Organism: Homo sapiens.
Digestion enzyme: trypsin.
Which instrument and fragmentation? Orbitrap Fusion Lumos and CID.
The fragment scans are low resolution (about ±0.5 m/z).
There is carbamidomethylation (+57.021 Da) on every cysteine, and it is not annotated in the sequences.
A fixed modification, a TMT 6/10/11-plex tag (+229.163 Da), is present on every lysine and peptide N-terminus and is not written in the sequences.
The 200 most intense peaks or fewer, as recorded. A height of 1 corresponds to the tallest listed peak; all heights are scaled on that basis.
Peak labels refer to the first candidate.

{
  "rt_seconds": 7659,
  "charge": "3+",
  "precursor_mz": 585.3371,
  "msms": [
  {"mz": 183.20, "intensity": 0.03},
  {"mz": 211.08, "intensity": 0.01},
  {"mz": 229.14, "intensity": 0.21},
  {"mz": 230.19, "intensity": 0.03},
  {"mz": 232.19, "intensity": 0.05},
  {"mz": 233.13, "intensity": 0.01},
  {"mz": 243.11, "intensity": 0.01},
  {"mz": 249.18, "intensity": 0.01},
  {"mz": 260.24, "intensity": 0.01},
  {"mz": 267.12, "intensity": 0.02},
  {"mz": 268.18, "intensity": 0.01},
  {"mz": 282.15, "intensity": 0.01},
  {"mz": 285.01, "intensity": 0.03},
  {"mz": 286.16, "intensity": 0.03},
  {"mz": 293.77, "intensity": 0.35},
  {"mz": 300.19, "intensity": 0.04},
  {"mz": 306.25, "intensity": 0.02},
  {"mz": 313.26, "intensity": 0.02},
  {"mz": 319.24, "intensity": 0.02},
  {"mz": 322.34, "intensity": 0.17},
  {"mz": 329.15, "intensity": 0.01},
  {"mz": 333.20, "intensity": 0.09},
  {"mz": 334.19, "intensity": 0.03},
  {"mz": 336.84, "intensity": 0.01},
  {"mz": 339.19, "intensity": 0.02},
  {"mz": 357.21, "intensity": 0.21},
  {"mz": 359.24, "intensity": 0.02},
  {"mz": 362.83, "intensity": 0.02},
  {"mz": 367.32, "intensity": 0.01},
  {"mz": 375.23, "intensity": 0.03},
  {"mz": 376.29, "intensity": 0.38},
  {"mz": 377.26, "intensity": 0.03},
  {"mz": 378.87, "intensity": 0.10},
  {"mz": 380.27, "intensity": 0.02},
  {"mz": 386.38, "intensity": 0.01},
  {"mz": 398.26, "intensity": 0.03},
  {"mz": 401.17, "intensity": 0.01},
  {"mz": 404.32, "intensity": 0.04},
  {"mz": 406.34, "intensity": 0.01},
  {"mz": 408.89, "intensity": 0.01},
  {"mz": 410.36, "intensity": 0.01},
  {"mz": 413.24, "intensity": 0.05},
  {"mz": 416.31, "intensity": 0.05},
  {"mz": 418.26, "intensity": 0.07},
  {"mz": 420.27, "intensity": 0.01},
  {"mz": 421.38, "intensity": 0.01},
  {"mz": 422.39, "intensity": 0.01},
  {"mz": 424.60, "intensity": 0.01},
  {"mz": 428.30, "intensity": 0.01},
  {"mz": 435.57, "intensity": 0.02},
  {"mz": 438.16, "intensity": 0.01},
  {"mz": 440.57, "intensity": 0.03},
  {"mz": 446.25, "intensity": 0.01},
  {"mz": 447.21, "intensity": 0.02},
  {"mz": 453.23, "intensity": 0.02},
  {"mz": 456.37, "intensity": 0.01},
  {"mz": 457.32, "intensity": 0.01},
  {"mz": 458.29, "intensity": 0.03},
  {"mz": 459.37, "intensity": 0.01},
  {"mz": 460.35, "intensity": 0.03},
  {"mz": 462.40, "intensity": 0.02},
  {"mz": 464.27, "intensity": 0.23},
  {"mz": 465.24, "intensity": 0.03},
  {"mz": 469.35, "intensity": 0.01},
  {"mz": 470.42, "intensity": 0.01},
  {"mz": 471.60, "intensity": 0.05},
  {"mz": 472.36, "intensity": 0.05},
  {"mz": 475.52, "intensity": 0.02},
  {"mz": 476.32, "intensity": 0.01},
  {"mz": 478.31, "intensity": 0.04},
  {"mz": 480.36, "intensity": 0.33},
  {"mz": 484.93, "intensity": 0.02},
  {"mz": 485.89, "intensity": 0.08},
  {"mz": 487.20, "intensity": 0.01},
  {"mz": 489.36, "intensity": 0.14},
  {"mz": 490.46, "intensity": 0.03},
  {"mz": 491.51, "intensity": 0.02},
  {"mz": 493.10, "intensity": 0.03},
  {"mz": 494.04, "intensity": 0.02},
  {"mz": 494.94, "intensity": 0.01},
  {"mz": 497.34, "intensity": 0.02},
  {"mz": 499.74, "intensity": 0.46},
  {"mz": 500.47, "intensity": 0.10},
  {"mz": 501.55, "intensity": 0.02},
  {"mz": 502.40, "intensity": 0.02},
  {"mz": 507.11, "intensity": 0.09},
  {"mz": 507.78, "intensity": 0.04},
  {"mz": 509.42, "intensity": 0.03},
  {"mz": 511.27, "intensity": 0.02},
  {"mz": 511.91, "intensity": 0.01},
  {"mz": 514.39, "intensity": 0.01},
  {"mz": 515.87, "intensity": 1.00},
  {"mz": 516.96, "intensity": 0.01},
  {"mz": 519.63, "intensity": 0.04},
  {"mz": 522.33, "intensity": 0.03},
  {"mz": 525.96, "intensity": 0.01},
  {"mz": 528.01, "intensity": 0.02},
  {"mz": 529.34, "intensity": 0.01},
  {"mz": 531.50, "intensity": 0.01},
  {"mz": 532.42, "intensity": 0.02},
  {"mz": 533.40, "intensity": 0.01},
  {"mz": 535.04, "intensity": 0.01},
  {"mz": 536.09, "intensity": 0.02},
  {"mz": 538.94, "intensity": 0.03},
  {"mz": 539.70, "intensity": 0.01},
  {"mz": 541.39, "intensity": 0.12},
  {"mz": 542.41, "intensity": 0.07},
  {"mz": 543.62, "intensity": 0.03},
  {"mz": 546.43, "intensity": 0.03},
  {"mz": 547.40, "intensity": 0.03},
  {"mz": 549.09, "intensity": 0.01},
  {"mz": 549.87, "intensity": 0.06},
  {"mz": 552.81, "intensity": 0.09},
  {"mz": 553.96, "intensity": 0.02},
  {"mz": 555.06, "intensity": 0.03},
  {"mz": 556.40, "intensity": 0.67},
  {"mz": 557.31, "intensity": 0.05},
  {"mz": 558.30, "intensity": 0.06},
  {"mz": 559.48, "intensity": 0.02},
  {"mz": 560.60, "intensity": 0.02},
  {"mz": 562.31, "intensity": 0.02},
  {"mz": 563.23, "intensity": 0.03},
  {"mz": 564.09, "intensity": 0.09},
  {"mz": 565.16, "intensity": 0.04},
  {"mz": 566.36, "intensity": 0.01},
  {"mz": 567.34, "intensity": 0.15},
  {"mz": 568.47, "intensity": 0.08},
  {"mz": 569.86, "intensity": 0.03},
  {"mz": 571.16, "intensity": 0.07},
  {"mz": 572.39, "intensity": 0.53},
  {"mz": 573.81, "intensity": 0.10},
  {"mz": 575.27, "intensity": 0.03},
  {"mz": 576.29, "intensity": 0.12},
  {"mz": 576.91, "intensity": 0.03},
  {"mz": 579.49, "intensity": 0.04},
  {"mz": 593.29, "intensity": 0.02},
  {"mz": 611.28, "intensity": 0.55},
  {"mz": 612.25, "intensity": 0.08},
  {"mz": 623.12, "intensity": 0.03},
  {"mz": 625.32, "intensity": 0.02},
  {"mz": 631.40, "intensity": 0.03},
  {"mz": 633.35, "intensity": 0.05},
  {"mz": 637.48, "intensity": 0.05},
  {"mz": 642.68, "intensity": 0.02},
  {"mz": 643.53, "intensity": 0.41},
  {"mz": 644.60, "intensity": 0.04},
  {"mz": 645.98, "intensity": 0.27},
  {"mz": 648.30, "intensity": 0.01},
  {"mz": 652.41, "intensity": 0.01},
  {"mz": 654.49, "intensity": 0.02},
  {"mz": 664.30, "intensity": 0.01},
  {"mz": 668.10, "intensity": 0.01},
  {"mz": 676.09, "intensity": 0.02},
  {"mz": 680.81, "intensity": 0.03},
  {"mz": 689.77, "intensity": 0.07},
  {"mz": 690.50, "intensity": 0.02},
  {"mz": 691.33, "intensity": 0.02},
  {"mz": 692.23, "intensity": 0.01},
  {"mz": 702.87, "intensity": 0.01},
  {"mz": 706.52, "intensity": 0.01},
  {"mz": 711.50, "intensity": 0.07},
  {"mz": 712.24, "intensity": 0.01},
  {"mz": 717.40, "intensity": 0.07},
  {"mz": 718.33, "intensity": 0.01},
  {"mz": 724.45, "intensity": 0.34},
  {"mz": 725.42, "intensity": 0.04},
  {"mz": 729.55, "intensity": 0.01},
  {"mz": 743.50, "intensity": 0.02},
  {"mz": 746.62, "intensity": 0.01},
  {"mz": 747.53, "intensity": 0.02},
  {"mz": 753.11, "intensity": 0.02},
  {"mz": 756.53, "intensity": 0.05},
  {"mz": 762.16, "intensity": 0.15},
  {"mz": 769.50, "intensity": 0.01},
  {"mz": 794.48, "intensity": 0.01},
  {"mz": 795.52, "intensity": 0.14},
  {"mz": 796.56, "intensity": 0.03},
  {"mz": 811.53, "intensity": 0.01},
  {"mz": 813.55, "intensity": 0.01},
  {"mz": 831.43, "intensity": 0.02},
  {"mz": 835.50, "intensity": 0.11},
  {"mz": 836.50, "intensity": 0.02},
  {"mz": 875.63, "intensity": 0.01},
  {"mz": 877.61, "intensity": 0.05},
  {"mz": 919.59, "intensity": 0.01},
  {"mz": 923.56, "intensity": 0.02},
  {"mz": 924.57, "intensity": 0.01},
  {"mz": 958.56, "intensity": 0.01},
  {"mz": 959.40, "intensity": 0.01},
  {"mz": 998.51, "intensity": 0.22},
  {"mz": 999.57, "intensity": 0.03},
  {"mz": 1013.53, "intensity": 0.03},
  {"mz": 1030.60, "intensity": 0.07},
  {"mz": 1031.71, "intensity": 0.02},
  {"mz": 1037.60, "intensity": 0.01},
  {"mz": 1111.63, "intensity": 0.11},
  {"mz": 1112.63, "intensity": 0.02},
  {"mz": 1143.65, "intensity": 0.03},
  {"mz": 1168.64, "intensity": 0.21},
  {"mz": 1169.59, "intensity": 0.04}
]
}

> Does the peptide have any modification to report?
Yes. The peptide carries the following: oxidation on M2.

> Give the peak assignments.
| m/z | ion |
|---|---|
| 376.29 | y1 +K |
| 489.36 | y2 +L |
| 293.77 | y3^2 +P |
| 643.53 | y4 +G |
| 322.34 | y4^2 |
| 756.53 | y5 +L |
| 378.87 | y5^2 |
| 478.31 | b2 +TM(+15.99) |
| 575.27 | b3 +P |
| 835.50 | b5 +PY |
| 998.51 | b6 +Y |
| 499.74 | b6^2 |
| 1111.63 | b7 +L |
| 556.40 | b7^2 |
| 1168.64 | b8 +G |
| 377.26 | y1 13C |
| 490.46 | y2 13C |
| 644.60 | y4 13C |
| 836.50 | b5 13C |
| 999.57 | b6 13C |
| 1112.63 | b7 13C |
| 1169.59 | b8 13C |

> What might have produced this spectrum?
TM(+15.99)PPYYLGPLK [very strong, 99%]

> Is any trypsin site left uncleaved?
It has none.